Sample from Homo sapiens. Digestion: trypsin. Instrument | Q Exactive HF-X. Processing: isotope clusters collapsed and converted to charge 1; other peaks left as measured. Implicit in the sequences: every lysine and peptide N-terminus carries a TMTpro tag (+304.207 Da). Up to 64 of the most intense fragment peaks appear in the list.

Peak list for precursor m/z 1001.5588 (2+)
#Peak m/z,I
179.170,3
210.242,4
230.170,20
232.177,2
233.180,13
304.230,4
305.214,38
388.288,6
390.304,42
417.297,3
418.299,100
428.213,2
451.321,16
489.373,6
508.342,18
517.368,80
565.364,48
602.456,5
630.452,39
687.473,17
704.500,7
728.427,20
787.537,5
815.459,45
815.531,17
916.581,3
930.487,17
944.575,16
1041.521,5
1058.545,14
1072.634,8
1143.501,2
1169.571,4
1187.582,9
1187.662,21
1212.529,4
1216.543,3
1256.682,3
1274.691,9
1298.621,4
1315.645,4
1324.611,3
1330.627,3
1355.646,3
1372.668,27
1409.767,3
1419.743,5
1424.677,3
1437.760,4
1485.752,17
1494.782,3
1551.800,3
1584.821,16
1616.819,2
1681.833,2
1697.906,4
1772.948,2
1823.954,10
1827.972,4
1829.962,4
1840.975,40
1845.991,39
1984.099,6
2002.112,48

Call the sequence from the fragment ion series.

Precursor m/z 1001.5588 at 2+ works out to 2001.103 Da neutral mass.

Stepping through the y ions from the C-terminus, beginning from water plus a proton (19.018):
y1 451.321: +432.303 = K(+304.21)
y2 508.342: +57.021 = G
y3 565.364: +57.022 = G
y4 728.427: +163.063 = Y
y5 815.459: +87.032 = S
y6 930.487: +115.028 = D
y7 1058.545: +128.058 = Q
y8 1187.582: +129.037 = E
y9 1315.645: +128.063 = Q
y10 1372.668: +57.023 = G
y11 1485.752: +113.084 = L/I
y12 1584.821: +99.069 = V
Subtract the last y ion from the whole peptide (MH+): 417.29 = L/I with the terminal +304.21

The b ions, taken from the N-terminus, build up from a proton (1.007):
b1 418.299: +417.292 = L/I with the terminal +304.21
b2 517.368: +99.069 = V
b3 630.452: +113.084 = L/I
b4 687.473: +57.021 = G
b5 815.531: +128.058 = Q
b6 944.575: +129.044 = E
b7 1072.634: +128.059 = Q
b8 1187.662: +115.028 = D
b9 1274.691: +87.029 = S
b10 1437.760: +163.069 = Y
b11 1494.782: +57.022 = G
b12 1551.800: +57.018 = G
Remainder from the last b ion to MH+ minus water: 432.30 = K(+304.21)

Match: IVLGQEQDSYGGK, calculated mass 2001.103 Da. Note that the steps do not separate L from I.

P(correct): 99%
Assigned peaks: tag ion (305.21), a1 (390.30), b1 (418.30), LGQE internal (428.21), y1 (451.32), a2 (489.37), y2 (508.34), b2 (517.37), y3 (565.36), a3 (602.46), b3 (630.45), b4 (687.47), y4 (728.43), a5 (787.54), y5 (815.46), b5 (815.53), a6 (916.58), y6 (930.49), b6 (944.58), y7-NH3 (1041.52), y7 (1058.55), b7 (1072.63), y8-H2O (1169.57), y8 (1187.58), b8 (1187.66), b9-H2O (1256.68), b9 (1274.69), y9-NH3 (1298.62), y9 (1315.65), y10-NH3 (1355.65), y10 (1372.67), a10 (1409.77), b10-H2O (1419.74), b10 (1437.76), y11 (1485.75), b11 (1494.78), b12 (1551.80), y12 (1584.82), prec (2002.11)